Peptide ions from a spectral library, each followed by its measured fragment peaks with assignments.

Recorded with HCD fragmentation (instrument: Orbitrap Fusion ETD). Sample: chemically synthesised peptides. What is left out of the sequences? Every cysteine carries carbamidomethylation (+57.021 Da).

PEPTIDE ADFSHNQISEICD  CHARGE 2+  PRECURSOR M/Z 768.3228
102.055 (2.5) <immonium E>
110.071 (2.8) <immonium H>
120.081 (2.6) <immonium F>
129.102 (4.5)
131.118 (2.0)
133.043 (22.1) <immonium C(cam)>
147.112 (2.0)
147.404 (1.7)
169.132 (1.8)
178.216 (7.6)
179.049 (2.2)
187.071 (1.8) <b2>
197.128 (2.2)
217.081 (6.8) <int(SE)>
232.027 (5.2)
259.036 (2.8)
260.021 (2.1)
274.122 (14.6) <int(IC)>
276.064 (13.4) <y2-H2O>
277.048 (15.7)
294.038 (2.4)
294.075 (100.0) <y2>
330.165 (2.8) <int(ISE)>
400.670 (5.0) <b7^2>
407.157 (12.1) <y3>
443.215 (2.8)
450.798 (1.7)
491.734 (1.8)
500.726 (5.8) <b9^2>
530.236 (2.6) <a5>
540.228 (2.0)
556.236 (2.6) <b10-H2O^2>
558.231 (5.5) <b5>
564.589 (1.8)
565.250 (4.9) <b10^2>
613.300 (2.7)
672.270 (8.8) <b6>
689.297 (4.8)
704.368 (2.4)
709.317 (1.8)
727.344 (2.1)
783.306 (1.6) <b7-NH3>
796.366 (1.7)
800.330 (27.2) <b7>
885.421 (5.4) <a8>
886.439 (2.5) <a8+i>
896.396 (2.3) <b8-NH3>
913.413 (34.3) <b8>
914.432 (4.4) <b8+i>
943.439 (1.7)
982.430 (14.3) <b9-H2O>
998.401 (2.4)
1000.448 (7.1) <b9>
1056.505 (2.8)
1058.545 (2.9)
1094.457 (2.1)
1101.501 (4.9) <a10>
1111.481 (21.9) <b10-H2O>
1112.470 (5.9) <b10-NH3>
1129.490 (47.0) <b10>
1214.582 (5.3) <a11>
1225.571 (4.7)
1242.574 (24.3) <b11>
1260.605 (4.9)
Estimated confidence: very strong

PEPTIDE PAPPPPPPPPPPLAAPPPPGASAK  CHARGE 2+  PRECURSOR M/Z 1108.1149
103.001 (1.3)
103.057 (1.1)
126.054 (6.6)
129.102 (1.1) <y1-H2O>
131.451 (1.1)
147.382 (1.3)
147.393 (1.9)
147.403 (1.6)
147.413 (1.9)
147.423 (2.1)
167.118 (2.6) <int(PP-CO)>
167.450 (1.6)
169.098 (2.0) <b2>
169.133 (1.4)
178.218 (10.6)
191.681 (1.3)
195.113 (13.3) <int(PP)>
264.169 (1.6)
266.151 (3.0) <b3>
292.167 (5.5) <int(PPP)>
361.224 (1.9)
363.202 (8.4) <b4>
376.222 (1.5) <y4>
389.222 (1.8) <int(PPPP)>
460.256 (3.1) <b5>
486.272 (1.9) <int(PPPPP)>
530.295 (1.9) <y6>
552.913 (1.7)
578.323 (2.9)
613.848 (2.8)
627.344 (14.0) <y7>
635.861 (17.9) <y14^2>
644.378 (13.7)
684.387 (32.5) <y15^2>
717.383 (2.3)
724.401 (13.9) <y8>
732.915 (87.2) <y16^2>
741.436 (10.0)
781.439 (57.9) <y17^2>
821.450 (45.3) <y9>
829.966 (100.0) <y18^2>
830.289 (2.9)
838.480 (19.4)
878.492 (39.2) <y19^2>
892.489 (1.9) <y10>
927.019 (60.6) <y20^2>
927.519 (80.5) <y20^2+i>
935.529 (5.9)
971.974 (1.8)
975.543 (14.8) <y21^2>
1024.077 (18.7) <y22^2>
1024.579 (26.2) <y22^2+i>
1032.585 (10.4)
1044.492 (5.2)
1090.535 (2.0)
1270.714 (2.2) <y14>
1271.711 (2.6) <y14+i>
1367.761 (6.8) <y15>
1439.723 (3.1)
1464.806 (9.0)
1561.883 (5.3) <y17>
1562.854 (5.2)
Estimated confidence: very strong